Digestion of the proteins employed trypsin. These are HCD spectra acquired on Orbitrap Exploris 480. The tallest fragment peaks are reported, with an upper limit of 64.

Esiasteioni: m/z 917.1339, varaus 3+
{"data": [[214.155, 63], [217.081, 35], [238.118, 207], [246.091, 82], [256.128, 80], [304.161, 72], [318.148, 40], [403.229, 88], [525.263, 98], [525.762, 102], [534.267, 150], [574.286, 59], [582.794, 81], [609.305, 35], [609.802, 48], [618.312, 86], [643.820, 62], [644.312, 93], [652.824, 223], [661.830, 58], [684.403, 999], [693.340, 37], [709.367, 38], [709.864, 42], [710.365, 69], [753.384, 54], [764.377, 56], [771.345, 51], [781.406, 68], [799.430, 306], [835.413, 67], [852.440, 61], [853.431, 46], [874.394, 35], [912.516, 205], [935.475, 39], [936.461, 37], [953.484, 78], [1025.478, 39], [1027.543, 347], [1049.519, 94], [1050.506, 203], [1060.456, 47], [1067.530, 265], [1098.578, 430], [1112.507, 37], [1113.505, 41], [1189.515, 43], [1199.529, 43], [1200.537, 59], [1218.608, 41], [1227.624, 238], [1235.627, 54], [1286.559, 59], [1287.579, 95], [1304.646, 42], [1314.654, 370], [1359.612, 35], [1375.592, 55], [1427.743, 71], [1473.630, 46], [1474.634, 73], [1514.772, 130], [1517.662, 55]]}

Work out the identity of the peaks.
304.161 y_2 +ER; 403.229 y_3 +V; 684.403 y_6 +PAL; 799.430 y_7 +D; 912.516 y_8 +L; 1027.543 y_9 +D; 1098.578 y_10 +A; 1227.624 y_11 +E; 1314.654 y_12 +S; 1427.743 y_13 +L; 1514.772 y_14 +S; 710.365 b_6; 781.406 b_7 +A; 852.440 b_8 +A; 953.484 b_9 +T; 1067.530 b_10 +N; 534.267 b_10^2+; 582.794 b_11^2+ +P; 1235.627 b_12 +A; 618.312 b_12^2+; 661.830 b_13^2+ +S; 693.340 b_6-NH3; 764.377 b_7-NH3; 835.413 b_8-NH3; 935.475 b_9-H2O; 936.461 b_9-NH3; 1049.519 b_10-H2O; 1050.506 b_10-NH3; 525.263 b_10-H2O^2+; 525.762 b_10-NH3^2+; 574.286 b_11-NH3^2+; 609.305 b_12-H2O^2+; 609.802 b_12-NH3^2+; 1304.646 b_13-H2O; 652.824 b_13-H2O^2+; 709.367 b_14-H2O^2+; 709.864 b_14-NH3^2+; 214.155 a_2; 217.081 internal SE; 238.118 internal PAS-H2O; 256.128 internal PAS

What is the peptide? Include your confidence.
  QIAM[+15.9949]HIAATNPASLSEADLDPALVER [0.99]

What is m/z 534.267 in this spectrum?
The ion at m/z 534.267 is b_10^2+, corresponding to the first 10 residues (QIAMHIAATN), charge 2+.

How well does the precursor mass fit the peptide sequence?
Calculation gives m/z 917.1324, hence an error of +1.7 ppm.

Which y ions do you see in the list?
y2, y3, y6, y7, y8, y9, y10, y11, y12, y13 and y14.